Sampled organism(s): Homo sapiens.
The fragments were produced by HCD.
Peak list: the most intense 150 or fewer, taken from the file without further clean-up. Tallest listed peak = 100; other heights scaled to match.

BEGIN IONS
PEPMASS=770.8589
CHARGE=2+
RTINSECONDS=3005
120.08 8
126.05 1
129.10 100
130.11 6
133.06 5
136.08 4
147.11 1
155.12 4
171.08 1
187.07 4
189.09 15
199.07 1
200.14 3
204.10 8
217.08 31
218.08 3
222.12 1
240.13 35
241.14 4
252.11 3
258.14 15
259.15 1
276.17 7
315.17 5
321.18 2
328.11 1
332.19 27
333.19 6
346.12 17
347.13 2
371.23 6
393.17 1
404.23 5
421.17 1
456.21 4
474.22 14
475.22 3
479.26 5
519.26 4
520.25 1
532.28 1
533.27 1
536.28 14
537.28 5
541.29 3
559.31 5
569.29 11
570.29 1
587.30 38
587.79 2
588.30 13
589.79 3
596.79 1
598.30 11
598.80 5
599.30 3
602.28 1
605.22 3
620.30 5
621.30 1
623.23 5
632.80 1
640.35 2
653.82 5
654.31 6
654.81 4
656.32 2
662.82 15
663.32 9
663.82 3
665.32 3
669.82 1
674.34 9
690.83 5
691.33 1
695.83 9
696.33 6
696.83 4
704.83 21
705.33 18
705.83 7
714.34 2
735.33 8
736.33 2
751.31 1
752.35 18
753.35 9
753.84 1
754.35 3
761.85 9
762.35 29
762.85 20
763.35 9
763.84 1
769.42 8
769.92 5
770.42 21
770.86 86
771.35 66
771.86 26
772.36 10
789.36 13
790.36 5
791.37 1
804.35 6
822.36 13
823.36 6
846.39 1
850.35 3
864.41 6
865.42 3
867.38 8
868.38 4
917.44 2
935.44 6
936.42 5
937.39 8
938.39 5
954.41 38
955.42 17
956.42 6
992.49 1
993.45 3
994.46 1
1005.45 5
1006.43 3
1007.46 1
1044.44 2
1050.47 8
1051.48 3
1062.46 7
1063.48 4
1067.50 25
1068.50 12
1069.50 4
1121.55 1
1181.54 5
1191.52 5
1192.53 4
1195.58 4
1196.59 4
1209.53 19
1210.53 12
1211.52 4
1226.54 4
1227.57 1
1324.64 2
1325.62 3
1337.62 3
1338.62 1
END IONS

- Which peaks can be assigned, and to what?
  prec 2+ at 770.86, y9 at 954.41, b5 at 587.30, EK-H2O internal at 240.13, b2 at 217.08, prec-NH3 2+ at 762.35, y3 at 332.19, y10 at 1067.50, b13 2+ at 704.83, prec-NH3 2+ iso1 at 762.85, b11 at 1209.53, y7 at 752.35, b13 2+ iso1 at 705.33, y9 iso1 at 955.42, b3 at 346.12, a2 at 189.09, EK internal at 258.14, y12 2+ at 662.82, b4 at 474.22, y5 at 536.28, b7 at 789.36, b5 iso1 at 588.30, y10 iso1 at 1068.50, b11 iso1 at 1210.53, b5-H2O at 569.29, y11 2+ at 598.30, prec-NH3 2+ iso2 at 763.35, y12 2+ iso1 at 663.32, b13-H2O 2+ at 695.83, b6 at 674.34, prec-H2O 2+ at 761.85, y10-NH3 at 1050.47, y9-NH3 at 937.39, imm(F) at 120.08, y8 at 867.38, y7-NH3 at 735.33, y2 at 204.10, FK internal at 276.17, b13 2+ iso2 at 705.83, b10 at 1062.46, GFK internal at 333.19, EKI internal at 371.23, y12-NH3 2+ at 654.31, b13-H2O 2+ iso1 at 696.33, y9 iso2 at 956.42, a5 at 559.31, y5 iso1 at 537.28, b11-H2O at 1191.52, y11 2+ iso1 at 598.80, b7 iso1 at 790.36, y1 at 133.06, y12-H2O 2+ at 653.82, y4 at 479.26, y3-NH3 at 315.17, a11 at 1181.54, y9-NH3 iso1 at 938.39, GFKA internal at 404.23, y11 at 1195.58, b13-H2O 2+ iso2 at 696.83, y8 iso1 at 868.38, EK-H2O internal iso1 at 241.14, y10 iso2 at 1069.50, b4-H2O at 456.21, y5-NH3 at 519.26, y12-NH3 2+ iso1 at 654.81, y2-NH3 at 187.07, b11-H2O iso1 at 1192.53, y11 iso1 at 1196.59, y10-NH3 iso1 at 1051.48, b12 at 1337.62, y11-NH3 2+ at 589.79, y12 2+ iso2 at 663.82, y6 at 665.32, b2 iso1 at 218.08, KA internal at 200.14, y8-NH3 at 850.35, y11 2+ iso2 at 599.30, b4 iso1 at 475.22, b3 iso1 at 347.13, b10-H2O at 1044.44, y12 at 1324.64, b6-H2O at 656.32, y7-NH3 iso1 at 736.33, b3-H2O at 328.11, EK internal iso1 at 259.15, b5-H2O iso1 at 570.29, SEGF internal at 421.17, b7 iso2 at 791.37, b2-H2O at 199.07, b12 iso1 at 1338.62

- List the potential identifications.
  SEEKISDSEGFKAN 0.99

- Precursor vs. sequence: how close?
  Error in ppm: -1.3 (calculated m/z 770.8599).

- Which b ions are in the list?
  b2, b3, b4, b5, b6, b7, b10, b11, b12 and b13.

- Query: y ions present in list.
  y1, y2, y3, y4, y5, y6, y7, y8, y9, y10, y11 and y12.